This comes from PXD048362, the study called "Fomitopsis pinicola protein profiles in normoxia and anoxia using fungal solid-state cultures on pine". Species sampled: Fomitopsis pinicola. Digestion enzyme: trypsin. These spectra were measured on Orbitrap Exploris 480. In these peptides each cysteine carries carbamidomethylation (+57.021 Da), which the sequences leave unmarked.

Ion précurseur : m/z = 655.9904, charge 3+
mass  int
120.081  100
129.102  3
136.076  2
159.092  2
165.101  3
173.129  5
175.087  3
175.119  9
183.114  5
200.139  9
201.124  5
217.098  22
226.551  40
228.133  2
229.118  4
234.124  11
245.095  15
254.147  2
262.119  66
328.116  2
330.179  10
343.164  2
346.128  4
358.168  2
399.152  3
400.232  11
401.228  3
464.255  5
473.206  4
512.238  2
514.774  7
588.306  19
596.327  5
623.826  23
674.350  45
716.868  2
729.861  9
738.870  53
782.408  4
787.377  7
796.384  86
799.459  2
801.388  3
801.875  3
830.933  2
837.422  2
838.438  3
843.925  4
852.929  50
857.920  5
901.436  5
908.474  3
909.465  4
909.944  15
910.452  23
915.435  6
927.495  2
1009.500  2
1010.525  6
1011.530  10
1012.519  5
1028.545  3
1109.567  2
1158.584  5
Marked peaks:
175.119 y(1) +R
400.232 y(3) +PQ
927.495 y(8)
464.255 y(8)++
1028.545 y(9) +T
514.774 y(9)++
588.306 y(10)++ +F
623.826 y(11)++ +A
674.350 y(12)++ +T
738.870 y(13)++ +E
796.384 y(14)++ +D
852.929 y(15)++ +I
909.944 y(16)++ +N
262.119 b(2) +FN
596.327 y(5)-NH3
782.408 y(6)-NH3
1010.525 y(9)-H2O
1158.584 y(10)-NH3
729.861 y(13)-H2O++
787.377 y(14)-H2O++
843.925 y(15)-H2O++
901.436 y(16)-NH3++
245.095 b(2)-NH3
473.206 b(4)-NH3
234.124 a(2)
200.139 internal-NI-CO
201.124 internal-ID-CO
228.133 internal-NI
229.118 internal-ID
343.164 internal-NID
120.081 imm. F
159.092 imm. W
910.452 y(16)++ isotope
Peptide call: FNIDETAFTGAWGRPQR - 99%
PTMs: none
Molecular formula: C88H128N26O26
Calculated monoisotopic mass: 1964.9493 Da
Bonds covered: 11 of 16
Protein: Glucoamylase (FOMPIDRAFT_154119, S8DWK5)
Position in protein: 127-143
Neutral mass: 1964.949 Da
Order not fixed by the main ion series: G10-R14, P15-Q16